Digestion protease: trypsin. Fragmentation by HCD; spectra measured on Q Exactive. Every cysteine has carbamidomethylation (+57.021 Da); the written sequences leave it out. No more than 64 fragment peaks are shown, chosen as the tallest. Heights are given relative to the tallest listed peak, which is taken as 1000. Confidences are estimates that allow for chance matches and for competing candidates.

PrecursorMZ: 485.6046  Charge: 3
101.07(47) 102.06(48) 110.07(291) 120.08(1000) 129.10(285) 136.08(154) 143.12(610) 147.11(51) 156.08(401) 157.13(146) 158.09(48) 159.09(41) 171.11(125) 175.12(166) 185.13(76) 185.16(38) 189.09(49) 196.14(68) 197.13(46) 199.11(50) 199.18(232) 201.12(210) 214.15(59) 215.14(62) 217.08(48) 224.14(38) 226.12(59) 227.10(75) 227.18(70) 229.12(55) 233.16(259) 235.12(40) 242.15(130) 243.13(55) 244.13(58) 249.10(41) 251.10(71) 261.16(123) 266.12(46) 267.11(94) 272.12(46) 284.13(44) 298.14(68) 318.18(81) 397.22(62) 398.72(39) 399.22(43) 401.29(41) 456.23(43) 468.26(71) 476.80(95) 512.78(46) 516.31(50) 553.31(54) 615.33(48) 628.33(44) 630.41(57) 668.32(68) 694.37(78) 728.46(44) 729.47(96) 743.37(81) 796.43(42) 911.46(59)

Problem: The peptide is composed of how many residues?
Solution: 13 residues in total.

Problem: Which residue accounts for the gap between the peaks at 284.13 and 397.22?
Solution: Observed 113.09, residue mass 113.08, matched to leucine or isoleucine (L/I).

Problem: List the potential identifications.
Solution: GLFLIDKDGVIQH
Confidence: almost certain

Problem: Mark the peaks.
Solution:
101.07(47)[Imm-Q] 102.06(48)[?] 110.07(291)[Imm-H] 120.08(1000)[Imm-F] 129.10(285)[?] 136.08(154)[?] 143.12(610)[a2+] 147.11(51)[?] 156.08(401)[y1+] 157.13(146)[?] 158.09(48)[?] 159.09(41)[?] 171.11(125)[b2+] 175.12(166)[?] 185.13(76)[?] 185.16(38)[?] 189.09(49)[?] 196.14(68)[?] 197.13(46)[?] 199.11(50)[?] 199.18(232)[internal-LI-CO] 201.12(210)[internal-ID-CO] 214.15(59)[internal-IQ-CO] 215.14(62)[?] 217.08(48)[?] 224.14(38)[?] 226.12(59)[?] 227.10(75)[?] 227.18(70)[internal-LI] 229.12(55)[internal-ID] 233.16(259)[internal-LF-CO] 235.12(40)[?] 242.15(130)[internal-IQ] 243.13(55)[?] 244.13(58)[internal-DK] 249.10(41)[?] 251.10(71)[?] 261.16(123)[internal-LF] 266.12(46)[y2-H2O+] 267.11(94)[y2-NH3+] 272.12(46)[internal-DGV] 284.13(44)[y2+] 298.14(68)[?] 318.18(81)[b3+] 397.22(62)[y3+] 398.72(39)[y7++] 399.22(43)[?] 401.29(41)[?] 456.23(43)[y8++] 468.26(71)[?] 476.80(95)[?] 512.78(46)[y9++] 516.31(50)[?] 553.31(54)[y5+] 615.33(48)[?] 628.33(44)[?] 630.41(57)[?] 668.32(68)[?] 694.37(78)[?] 728.46(44)[?] 729.47(96)[?] 743.37(81)[?] 796.43(42)[y7+] 911.46(59)[y8+]

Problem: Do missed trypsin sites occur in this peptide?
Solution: The number of missed sites is 1: after K7.

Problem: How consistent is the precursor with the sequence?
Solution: Theory gives m/z 485.6049; the error is then -0.6 ppm.